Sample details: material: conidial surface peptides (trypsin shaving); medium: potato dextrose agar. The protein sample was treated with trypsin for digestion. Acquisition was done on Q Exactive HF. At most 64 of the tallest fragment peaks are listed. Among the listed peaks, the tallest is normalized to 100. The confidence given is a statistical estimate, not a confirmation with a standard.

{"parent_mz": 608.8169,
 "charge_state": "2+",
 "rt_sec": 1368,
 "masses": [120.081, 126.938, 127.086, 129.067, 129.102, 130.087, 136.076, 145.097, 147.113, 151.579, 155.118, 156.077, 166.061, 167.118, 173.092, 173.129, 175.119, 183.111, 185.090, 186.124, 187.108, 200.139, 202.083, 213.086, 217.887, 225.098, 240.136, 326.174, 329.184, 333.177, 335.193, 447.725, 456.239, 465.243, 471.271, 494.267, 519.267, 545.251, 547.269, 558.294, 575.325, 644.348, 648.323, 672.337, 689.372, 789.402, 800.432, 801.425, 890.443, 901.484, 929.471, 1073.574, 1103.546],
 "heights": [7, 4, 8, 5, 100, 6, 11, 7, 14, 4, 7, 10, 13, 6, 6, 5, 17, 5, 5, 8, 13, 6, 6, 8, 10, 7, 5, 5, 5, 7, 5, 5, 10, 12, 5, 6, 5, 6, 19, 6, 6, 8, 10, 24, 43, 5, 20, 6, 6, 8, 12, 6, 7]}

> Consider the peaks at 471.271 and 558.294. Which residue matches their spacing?
The spacing comes out at 87.023. That corresponds to serine (S), residue mass 87.032.

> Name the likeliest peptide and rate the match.
GGSLRSNKETAP (confidence 99%)

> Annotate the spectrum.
{"187.108": "y2", "202.083": "b3", "471.271": "b5", "558.294": "b6", "672.337": "b7", "800.432": "b8", "929.471": "b9", "465.243": "b9^2", "456.239": "b9-H2O^2", "644.348": "a7", "901.484": "a9"}
Another precursor seems to contribute: AKEEITPDSTK, charge 2, m/z 609.81; its peaks: y1 147.113, b2 200.139, b3 329.184, y3 335.193, y5 547.269, y8 890.443